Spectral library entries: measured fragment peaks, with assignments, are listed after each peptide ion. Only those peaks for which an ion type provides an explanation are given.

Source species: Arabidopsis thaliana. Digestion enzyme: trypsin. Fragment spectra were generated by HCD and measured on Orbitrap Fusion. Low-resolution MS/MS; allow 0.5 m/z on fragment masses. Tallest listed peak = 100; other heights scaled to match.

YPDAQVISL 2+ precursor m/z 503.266
201.08	24	y2-H2O
219.14	100	y2
233.17	4	a2
376.31	9	b3
447.25	8	b4
557.19	6	b5-H2O
575.26	41	b5
576.19	12	b5 isotope
646.32	31	a6
656.30	4	b6-H2O
674.31	50	b6
675.34	25	b6 isotope
759.41	5	a7
787.32	5	b7
856.46	4	b8-H2O
Chance of being right: 99%

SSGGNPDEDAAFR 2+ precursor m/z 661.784
214.10	7	b3-H2O
271.14	5	b4-H2O
289.11	3	b4
322.21	6	y2
385.26	4	b5-H2O
386.15	9	b5-NH3
393.30	4	y3
403.24	7	b5
460.67	20	y8 2+
464.28	11	y4
465.28	4	y4 isotope
500.38	4	b6
517.79	2	y9 2+
579.36	10	y5
708.40	18	y6
709.44	5	y6 isotope
823.37	13	y7
824.36	5	y7 isotope
903.49	3	y8-NH3
920.44	100	y8
921.60	53	y8 isotope
1034.50	8	y9
1035.68	6	y9 isotope
1091.52	4	y10
1092.55	2	y10 isotope
Chance of being right: 99%

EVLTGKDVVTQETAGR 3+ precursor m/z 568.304
201.11	83	a2
211.11	9	b2-H2O
215.07	13	y2-NH3
229.18	36	b2
232.05	16	y2
303.19	14	y3
404.19	60	y4
405.12	11	y4 isotope
425.27	9	b4-H2O
483.33	8	b5-NH3
515.30	15	y5-H2O
533.26	85	y5
534.37	23	y5 isotope
661.37	42	y6
662.33	9	y6 isotope
681.84	28	y13 2+
725.33	13	b7-H2O
737.94	47	y14 2+
743.40	14	b7
745.29	10	y7-NH3
762.43	100	y7
763.51	35	y7 isotope
842.46	12	b8
861.42	27	y8
862.57	13	y8 isotope
941.43	11	b9
960.53	10	y9
1075.38	17	y10
Chance of being right: 99%